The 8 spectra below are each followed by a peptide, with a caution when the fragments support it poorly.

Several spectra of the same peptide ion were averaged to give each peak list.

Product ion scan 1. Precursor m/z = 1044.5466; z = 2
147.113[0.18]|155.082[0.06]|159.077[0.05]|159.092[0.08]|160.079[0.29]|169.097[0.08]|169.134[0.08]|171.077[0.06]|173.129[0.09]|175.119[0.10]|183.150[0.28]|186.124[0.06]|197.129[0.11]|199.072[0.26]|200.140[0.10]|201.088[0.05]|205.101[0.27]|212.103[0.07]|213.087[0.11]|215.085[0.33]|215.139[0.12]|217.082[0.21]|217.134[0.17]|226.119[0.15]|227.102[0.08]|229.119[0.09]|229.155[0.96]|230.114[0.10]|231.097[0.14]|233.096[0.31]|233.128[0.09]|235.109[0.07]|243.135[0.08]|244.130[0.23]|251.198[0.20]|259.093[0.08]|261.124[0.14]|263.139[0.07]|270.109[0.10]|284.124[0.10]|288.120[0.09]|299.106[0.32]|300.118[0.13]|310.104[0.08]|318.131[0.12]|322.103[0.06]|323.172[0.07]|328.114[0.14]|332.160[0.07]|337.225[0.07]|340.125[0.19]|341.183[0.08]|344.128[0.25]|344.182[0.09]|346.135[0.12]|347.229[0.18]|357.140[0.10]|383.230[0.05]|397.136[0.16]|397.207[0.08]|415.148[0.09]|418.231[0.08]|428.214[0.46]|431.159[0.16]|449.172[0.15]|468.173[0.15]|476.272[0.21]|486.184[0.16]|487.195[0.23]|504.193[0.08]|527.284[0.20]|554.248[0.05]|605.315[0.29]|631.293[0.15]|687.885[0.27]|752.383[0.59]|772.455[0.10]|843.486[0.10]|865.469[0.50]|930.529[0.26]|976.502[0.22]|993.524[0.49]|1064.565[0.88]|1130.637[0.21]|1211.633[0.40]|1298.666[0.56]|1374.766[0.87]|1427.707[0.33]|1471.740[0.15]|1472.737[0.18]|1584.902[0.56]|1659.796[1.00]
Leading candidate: ESESAPLPFSLSALQIEAAK, probability 99%
Taxon: Escherichia coli
What each peak is:
1374.766,y13
1584.902,y15
687.885,y13++
930.529,y9
199.072,b2-H2O
1130.637,y11
217.082,b2
147.113,y1
486.184,b5-H2O
328.114,b3-H2O
318.131,a3
270.109,int ESA-H2O
772.455,y7
200.140,y2-H2O
843.486,y8
415.148,b4-H2O
288.120,int ESA
418.231,y4
504.193,b5
332.160,int PFS

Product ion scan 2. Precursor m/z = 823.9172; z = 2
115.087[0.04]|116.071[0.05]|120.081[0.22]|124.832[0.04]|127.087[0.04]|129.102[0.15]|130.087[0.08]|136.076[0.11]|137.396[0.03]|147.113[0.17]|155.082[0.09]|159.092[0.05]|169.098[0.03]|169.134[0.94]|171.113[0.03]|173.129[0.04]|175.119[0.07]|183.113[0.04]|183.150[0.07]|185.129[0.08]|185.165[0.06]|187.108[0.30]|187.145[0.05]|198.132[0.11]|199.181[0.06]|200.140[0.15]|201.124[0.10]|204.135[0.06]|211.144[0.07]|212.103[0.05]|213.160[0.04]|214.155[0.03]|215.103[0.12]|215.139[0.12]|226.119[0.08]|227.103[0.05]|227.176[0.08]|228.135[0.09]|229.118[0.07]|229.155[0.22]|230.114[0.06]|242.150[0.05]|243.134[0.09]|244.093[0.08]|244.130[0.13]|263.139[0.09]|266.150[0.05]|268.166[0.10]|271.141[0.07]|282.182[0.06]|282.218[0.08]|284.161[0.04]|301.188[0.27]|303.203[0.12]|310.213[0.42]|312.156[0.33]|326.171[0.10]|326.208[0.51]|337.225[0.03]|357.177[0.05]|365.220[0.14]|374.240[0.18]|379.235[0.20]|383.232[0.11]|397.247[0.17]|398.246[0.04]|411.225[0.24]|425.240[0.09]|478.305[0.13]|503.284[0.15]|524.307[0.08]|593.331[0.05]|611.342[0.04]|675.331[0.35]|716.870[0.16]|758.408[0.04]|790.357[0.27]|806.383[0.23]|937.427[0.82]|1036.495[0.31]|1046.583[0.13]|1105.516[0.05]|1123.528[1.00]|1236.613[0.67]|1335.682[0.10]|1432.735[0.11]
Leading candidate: DVPVISVFDGDEAGVK, probability 99%
What each peak is:
1123.528,y11
937.427,y9
1236.613,y12
310.213,int PVI
675.331,y7
312.156,b3
1036.495,y10
187.108,a2
790.357,y8
411.225,b4
120.081,immonium F
229.155,y2-NH3
374.240,y4
147.113,y1
397.247,int PVIS
716.870,y14++
503.284,y5
129.102,y1-H2O
215.103,b2
303.203,y3
383.232,a4
1432.735,y14
1335.682,y13
201.124,int IS
228.135,int AGV
130.087,y1-NH3
524.307,b5
185.165,int VI-CO
593.331,b6-H2O
357.177,int EAGV
1105.516,y11-H2O
284.161,a3
183.113,int IS-H2O
398.246,int PVIS isotope
173.129,int IS-CO
213.160,int VI
611.342,b6

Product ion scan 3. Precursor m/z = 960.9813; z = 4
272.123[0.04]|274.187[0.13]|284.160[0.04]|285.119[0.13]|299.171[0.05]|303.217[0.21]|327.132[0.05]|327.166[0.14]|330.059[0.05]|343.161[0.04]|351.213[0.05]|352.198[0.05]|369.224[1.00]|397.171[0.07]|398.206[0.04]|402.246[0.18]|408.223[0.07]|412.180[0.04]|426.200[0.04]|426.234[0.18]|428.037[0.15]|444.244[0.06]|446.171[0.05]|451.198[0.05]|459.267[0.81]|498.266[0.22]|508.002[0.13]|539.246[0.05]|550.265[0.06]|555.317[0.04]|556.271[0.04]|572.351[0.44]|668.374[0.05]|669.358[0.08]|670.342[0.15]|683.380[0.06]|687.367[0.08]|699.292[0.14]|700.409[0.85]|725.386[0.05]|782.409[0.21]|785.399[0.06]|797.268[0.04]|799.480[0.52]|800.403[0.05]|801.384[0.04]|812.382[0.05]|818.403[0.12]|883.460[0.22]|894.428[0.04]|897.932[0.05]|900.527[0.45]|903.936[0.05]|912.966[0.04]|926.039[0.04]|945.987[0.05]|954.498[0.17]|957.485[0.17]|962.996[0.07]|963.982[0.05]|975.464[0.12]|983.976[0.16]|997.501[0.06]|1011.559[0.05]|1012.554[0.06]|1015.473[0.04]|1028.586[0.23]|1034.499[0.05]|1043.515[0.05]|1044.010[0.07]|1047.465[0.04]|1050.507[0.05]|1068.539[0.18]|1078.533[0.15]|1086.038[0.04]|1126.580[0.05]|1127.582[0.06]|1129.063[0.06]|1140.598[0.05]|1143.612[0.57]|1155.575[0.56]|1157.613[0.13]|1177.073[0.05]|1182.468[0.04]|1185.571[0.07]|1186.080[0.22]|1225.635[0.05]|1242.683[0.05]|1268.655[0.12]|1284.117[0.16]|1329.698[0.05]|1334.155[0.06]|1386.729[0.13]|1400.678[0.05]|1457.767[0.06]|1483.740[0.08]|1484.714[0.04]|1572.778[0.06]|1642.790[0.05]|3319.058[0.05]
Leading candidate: ESIKTHGLRN(deam)STLSALM(ox)PSETSSQISNATNGIEPPR, probability 90%
Taxon: Escherichia coli
What each peak is:
369.224,y3
1155.575,y11
498.266,y4
883.460,y8
782.409,y7
1068.539,y10
954.498,y9
983.976,y19-H2O++
1268.655,y12
1483.740,y14
668.374,y6
351.213,y3-H2O
352.198,y3-NH3

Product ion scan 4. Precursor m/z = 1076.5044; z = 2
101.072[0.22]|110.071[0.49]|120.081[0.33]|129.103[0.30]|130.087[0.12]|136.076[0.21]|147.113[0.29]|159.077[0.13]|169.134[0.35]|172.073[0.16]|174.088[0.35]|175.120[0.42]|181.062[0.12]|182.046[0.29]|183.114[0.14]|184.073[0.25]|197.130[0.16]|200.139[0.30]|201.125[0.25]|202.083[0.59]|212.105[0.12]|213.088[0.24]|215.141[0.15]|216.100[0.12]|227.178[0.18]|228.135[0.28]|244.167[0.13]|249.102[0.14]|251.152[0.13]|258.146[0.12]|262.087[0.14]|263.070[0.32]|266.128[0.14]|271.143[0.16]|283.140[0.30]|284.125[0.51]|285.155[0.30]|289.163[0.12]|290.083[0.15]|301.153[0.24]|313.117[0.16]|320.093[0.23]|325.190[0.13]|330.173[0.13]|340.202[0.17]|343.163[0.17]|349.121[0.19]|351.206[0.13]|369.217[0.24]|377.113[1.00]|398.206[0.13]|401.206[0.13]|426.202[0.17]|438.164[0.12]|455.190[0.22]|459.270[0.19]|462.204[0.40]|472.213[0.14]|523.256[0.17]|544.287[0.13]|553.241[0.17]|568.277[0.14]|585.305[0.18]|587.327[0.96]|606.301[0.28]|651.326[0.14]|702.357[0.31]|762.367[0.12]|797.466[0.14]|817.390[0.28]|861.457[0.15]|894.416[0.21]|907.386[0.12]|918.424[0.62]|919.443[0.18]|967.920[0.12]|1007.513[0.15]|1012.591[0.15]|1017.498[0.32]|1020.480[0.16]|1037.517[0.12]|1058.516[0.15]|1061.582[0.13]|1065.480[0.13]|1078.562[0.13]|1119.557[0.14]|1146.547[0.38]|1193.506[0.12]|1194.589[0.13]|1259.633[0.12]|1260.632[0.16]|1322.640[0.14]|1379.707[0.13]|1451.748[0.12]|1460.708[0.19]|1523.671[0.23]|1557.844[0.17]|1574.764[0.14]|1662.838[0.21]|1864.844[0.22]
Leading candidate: DM(ox)GGLPDALFVIDADHEHIA, probability 99%
Taxon: Escherichia coli
What each peak is:
377.113,b4
110.071,immonium H
120.081,immonium F
263.070,b2
606.301,y5
320.093,b3
1662.838,y15
349.121,a4
426.202,b5-CH4SO
523.256,b6-CH4SO
340.202,y3
1020.480,y9
313.117,b4-CH4SO
1119.557,y10
1379.707,y12
907.386,y8

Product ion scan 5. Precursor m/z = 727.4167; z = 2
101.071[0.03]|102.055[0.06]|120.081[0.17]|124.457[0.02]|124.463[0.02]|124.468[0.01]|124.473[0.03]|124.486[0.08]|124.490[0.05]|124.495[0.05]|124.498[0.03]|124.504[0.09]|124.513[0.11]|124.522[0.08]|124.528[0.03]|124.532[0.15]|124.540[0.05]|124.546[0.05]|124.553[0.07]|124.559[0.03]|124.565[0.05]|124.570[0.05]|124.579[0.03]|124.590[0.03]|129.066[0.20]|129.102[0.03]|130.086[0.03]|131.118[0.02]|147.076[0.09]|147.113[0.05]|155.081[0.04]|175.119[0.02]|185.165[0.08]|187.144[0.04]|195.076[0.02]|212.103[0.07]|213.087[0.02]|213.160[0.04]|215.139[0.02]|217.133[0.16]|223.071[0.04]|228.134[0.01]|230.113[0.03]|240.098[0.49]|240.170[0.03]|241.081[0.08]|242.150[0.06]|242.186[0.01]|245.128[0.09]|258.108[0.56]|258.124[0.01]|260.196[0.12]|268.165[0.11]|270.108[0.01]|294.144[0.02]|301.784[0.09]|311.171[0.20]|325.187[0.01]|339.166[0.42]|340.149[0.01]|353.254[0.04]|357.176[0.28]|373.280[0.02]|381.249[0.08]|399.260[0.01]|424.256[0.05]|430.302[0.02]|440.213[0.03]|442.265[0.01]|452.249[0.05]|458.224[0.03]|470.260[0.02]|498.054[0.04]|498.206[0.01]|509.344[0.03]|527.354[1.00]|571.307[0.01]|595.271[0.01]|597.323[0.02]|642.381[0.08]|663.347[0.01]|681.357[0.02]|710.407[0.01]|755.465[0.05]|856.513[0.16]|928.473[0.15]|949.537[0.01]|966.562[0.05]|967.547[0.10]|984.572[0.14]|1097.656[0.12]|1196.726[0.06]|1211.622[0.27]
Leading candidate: EQVIQTLDPGILK, probability 99%
What each peak is:
527.354,y5
258.108,b2
240.098,b2-H2O
339.166,b3-H2O
357.176,b3
856.513,y8
984.572,y9
1097.656,y10
260.196,y2
268.165,int PGI
967.547,y9-NH3
642.381,y6
241.081,b2-NH3
185.165,int VI-CO
381.249,int PGIL
1196.726,y11
242.150,int IQ
102.055,a1
452.249,b4-H2O
147.113,y1
755.465,y7
966.562,y9-H2O
213.160,int VI
155.081,int PG
187.144,int TL-CO
230.113,a2
129.102,y1-H2O
101.071,immonium Q
458.224,int QTLD
130.086,y1-NH3
470.260,b4
373.280,y3
213.087,int DP
215.139,int TL
681.357,b6-H2O
430.302,y4
340.149,b3-NH3
270.108,int DPG
242.186,y2-H2O
228.134,int QV
442.265,a4

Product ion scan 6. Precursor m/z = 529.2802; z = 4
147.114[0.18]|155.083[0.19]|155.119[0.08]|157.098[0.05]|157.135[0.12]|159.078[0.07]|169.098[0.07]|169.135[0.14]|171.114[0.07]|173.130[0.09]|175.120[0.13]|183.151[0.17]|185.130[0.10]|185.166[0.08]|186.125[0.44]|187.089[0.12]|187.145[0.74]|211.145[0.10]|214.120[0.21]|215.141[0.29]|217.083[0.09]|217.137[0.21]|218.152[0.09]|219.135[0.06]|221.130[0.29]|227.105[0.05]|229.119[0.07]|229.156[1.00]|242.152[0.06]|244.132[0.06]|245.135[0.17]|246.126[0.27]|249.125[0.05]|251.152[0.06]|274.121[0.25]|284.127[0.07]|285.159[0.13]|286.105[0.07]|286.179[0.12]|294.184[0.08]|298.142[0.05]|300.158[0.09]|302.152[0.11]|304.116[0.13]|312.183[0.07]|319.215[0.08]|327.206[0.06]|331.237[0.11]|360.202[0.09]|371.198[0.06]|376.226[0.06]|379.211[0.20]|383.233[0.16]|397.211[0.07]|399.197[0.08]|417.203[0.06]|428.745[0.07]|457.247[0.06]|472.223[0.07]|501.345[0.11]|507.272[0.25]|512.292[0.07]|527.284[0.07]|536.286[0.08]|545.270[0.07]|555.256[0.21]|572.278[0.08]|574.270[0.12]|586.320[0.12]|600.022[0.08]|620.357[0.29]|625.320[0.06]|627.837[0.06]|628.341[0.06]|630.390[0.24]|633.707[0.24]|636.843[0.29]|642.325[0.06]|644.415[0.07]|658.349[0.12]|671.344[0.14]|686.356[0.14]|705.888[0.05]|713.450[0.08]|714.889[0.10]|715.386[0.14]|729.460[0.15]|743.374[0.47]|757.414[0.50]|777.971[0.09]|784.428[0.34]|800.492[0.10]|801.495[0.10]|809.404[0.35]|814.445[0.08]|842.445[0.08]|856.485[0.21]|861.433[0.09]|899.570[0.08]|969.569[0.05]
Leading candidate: DREATIGVTDSLVHLFANR, probability 99%
Taxon: Escherichia coli
What each peak is:
757.414,y6
743.374,b7
636.843,y11++
620.357,y5
507.272,y4
856.485,y7
555.256,b5-H2O
379.211,y6++
715.386,a7
686.356,b6
175.120,y1
304.116,int TDS
586.320,y10++
658.349,a6
286.179,int ATI
714.889,y13++
360.202,y3
814.445,a8
842.445,b8
428.745,y7++
472.223,b4
286.105,int TDS-H2O
628.341,y11-H2O++ isotope
627.837,y11-H2O++
417.203,int TDSL
969.569,y8
705.888,y13-H2O++

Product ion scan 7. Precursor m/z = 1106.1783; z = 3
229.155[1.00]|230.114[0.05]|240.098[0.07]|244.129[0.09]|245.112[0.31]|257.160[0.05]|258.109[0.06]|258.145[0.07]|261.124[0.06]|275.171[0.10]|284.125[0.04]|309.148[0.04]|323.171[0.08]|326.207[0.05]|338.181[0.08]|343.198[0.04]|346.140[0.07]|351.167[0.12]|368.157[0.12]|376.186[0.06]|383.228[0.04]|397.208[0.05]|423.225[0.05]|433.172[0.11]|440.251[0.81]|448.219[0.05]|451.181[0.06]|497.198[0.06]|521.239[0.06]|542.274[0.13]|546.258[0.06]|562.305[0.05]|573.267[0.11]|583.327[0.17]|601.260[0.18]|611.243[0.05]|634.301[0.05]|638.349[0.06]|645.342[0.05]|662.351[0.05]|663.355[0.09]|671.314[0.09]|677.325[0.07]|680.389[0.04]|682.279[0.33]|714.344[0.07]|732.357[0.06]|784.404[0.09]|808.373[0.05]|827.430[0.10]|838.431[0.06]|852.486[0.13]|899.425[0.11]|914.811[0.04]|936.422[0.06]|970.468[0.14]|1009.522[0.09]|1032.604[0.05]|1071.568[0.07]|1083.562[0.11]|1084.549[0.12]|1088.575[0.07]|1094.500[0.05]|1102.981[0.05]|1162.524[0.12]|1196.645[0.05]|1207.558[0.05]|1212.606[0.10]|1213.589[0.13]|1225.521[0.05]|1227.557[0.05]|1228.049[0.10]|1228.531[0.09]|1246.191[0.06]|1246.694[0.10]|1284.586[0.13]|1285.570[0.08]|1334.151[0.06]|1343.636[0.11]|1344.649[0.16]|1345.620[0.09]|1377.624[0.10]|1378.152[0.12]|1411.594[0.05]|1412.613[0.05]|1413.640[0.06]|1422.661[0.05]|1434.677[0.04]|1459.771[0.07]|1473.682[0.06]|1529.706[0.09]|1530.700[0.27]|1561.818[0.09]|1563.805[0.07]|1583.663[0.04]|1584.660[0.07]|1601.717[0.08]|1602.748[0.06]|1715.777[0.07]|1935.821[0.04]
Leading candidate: DTFSLSVLMNPIEASKGDGEMGTGAMGVMDQK, probability 90%
Taxon: Escherichia coli
What each peak is:
433.172,b4-H2O
1228.049,y24++ isotope
275.171,y2
1228.531,y24++ 2nd isotope
258.145,y2-NH3
1584.660,y16 isotope
346.140,b3-H2O
677.325,y6
1413.640,y14 2nd isotope
521.239,y4
732.357,b7-H2O
546.258,b5-H2O
261.124,y4++
936.422,y9
451.181,b4
1412.613,y14 isotope
1411.594,y14
1227.557,y24++
808.373,y7
1225.521,y12
1094.500,y11
1207.558,y12-H2O
257.160,y2-H2O
1583.663,y16

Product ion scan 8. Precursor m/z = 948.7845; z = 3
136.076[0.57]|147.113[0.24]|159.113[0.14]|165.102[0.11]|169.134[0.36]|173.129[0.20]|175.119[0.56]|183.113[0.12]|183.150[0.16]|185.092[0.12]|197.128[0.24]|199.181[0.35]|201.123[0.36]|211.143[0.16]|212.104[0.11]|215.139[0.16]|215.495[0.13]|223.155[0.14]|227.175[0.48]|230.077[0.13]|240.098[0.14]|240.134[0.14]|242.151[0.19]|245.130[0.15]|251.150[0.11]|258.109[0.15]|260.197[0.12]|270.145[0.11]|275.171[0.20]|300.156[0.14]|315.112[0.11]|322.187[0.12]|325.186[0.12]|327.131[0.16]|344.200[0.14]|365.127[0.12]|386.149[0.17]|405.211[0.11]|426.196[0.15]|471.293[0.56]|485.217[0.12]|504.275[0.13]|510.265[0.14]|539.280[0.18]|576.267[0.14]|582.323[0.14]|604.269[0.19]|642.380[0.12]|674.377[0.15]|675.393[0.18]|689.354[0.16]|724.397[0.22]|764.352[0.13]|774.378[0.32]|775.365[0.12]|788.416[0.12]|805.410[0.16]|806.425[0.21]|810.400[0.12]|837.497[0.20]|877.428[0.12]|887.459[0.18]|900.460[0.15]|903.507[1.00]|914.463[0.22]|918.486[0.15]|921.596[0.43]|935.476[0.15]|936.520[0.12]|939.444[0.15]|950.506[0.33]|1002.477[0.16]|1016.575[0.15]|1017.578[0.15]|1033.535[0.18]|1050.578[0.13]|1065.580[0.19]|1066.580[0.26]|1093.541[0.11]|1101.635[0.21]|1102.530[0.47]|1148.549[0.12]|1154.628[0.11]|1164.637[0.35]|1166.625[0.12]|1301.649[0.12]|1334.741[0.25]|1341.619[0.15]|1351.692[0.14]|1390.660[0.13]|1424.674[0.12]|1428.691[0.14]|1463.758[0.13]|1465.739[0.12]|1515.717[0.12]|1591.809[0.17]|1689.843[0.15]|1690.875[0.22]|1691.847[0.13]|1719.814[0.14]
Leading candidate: DNPVLIM(ox)GDMNISPTDLDIGIGEENR, probability 55% / DNPVLIMGDM(ox)NISPTDLDIGIGEENR, probability 35%
Too few site-determining ions to place the modification firmly.
Taxon: Escherichia coli
What each peak is (best match):
175.119,y1
774.378,y7
604.269,y5
539.280,b5
887.459,y8
327.131,b3
1002.477,y9
426.196,b4
1428.691,y13
230.077,b2
1515.717,y14

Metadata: This sample is of Escherichia coli origin. Ion dissociation was performed by HCD.